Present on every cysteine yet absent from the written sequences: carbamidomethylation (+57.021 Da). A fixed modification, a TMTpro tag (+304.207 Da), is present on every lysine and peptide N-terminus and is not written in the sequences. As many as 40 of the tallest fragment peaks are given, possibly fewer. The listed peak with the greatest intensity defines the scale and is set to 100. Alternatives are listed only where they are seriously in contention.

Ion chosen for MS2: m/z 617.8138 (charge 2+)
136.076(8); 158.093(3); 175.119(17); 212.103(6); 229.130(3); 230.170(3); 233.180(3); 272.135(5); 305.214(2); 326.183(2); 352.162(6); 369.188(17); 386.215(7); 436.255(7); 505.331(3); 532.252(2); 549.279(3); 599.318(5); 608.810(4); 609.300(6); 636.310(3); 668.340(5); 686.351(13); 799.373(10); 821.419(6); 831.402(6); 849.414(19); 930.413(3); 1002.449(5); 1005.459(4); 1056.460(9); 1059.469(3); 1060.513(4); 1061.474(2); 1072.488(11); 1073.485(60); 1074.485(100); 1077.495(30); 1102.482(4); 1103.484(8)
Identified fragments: 175.119 [y1+], 386.215 [y3+], 549.279 [y4+], 636.310 [y5+], 799.373 [y6+], 436.255 [b1+], 599.318 [b2+], 686.351 [b3+], 849.414 [b4+], 1060.513 [b6+], 158.093 [y1-NH3+], 272.135 [y2-NH3+], 369.188 [y3-NH3+], 532.252 [y4-NH3+], 668.340 [b3-H2O+], 831.402 [b4-H2O+], 821.419 [a4+], 608.810 [parent-H2O++], 609.300 [parent-NH3++], 136.076 [Y immonium], 305.214 [whole tag]
Proposed sequence: MYSYPNR
Posterior probability: 0.99
Modified residues: only the fixed ones
Formula: C49[13C]7H84N12[15N]2O15S
Explained intensity: 37%
Cleavages seen: 5 of 6
Protein: Coatomer subunit alpha (Copa, Q8CIE6)
Position in protein: 979-985
Measured neutral mass: 1233.613 Da
Order not fixed by the main ion series: P5-N6

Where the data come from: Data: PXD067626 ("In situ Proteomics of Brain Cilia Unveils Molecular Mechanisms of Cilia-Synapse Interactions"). Organism of origin: Mus musculus. Sample details: extract: streptavidin-enriched biotinylated proteins; fraction: fraction 6. Cleaved with trypsin. The technique used to fragment the peptides was HCD.